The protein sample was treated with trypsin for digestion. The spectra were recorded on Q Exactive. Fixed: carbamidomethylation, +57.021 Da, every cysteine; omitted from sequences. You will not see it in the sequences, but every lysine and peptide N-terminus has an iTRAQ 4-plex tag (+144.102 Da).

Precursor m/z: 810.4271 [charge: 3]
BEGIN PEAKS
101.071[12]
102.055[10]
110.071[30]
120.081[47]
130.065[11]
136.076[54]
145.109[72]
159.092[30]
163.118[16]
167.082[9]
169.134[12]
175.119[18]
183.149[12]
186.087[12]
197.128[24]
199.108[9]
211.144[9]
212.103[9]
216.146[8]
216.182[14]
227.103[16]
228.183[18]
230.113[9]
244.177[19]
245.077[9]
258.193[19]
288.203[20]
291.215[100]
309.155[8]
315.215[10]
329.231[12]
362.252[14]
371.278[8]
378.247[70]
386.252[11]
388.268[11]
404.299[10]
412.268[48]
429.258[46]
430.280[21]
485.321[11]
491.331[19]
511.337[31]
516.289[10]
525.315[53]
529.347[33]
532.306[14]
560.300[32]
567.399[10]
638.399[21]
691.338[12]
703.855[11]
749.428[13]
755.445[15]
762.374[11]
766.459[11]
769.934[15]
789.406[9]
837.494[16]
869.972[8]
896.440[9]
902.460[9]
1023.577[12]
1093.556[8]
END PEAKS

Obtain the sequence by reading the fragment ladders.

A precursor at m/z 810.4271 with charge 3+ means a neutral mass of 2428.259 Da.

y ladder as read from the C-terminus, with water plus a proton (19.018) as the base:
y1 291.215: +272.197 = K(+144.10)
y2 378.247: +87.032 = S
y3 525.315: +147.068 = F
y4 638.399: +113.084 = L/I
y5 766.459: +128.060 = Q
y6 837.494: +71.035 = A
y7 1023.577: +186.083 = W
Delta mass, final y ion to intact peptide (MH+): 1405.69 = a stretch that the mass alone does not identify

Stepping through the b ions from the N-terminus, beginning from a proton (1.007):
b1 244.177: +243.170 = V with the terminal +144.10
b2 315.215: +71.038 = A
b3 429.258: +114.043 = N
b4 560.300: +131.042 = M
b5 691.338: +131.038 = M
b6 762.374: +71.036 = A

The complement of y 1023.577 lies 644.32 from b 762.374: a stretch that the mass alone does not identify

Combined: VANMMA<644.32>WAQLFSK. These steps give only the mass of each gap. Mass does not tell L from I, so L stands for either.

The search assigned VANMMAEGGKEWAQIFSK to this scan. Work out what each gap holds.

The gap of 644.32 is EGGK(itraq4)E, calculated 644.325.
Its calculated mass is 2428.261 Da, and the precursor gives 2428.259.

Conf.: secure, 99%
Ions assigned: 291.215 y1, 145.109 intact tag, 378.247 y2, 525.315 y3, 120.081 Imm-F, 429.258 b3, 560.300 b4, 159.092 Imm-W, 638.399 y4, 244.177 b1, 837.494 y6, 769.934 y11^2, 216.182 a1, 532.306 a4, 749.428 y5-NH3, 186.087 AN internal, 691.338 b5, 1023.577 y7, 101.071 Imm-Q, 762.374 b6, 703.855 b11^2, 766.459 y5, 102.055 Imm-E, 315.215 b2, 516.289 EGGK internal, 896.440 b14^2, 869.972 y13^2, 1093.556 y17^2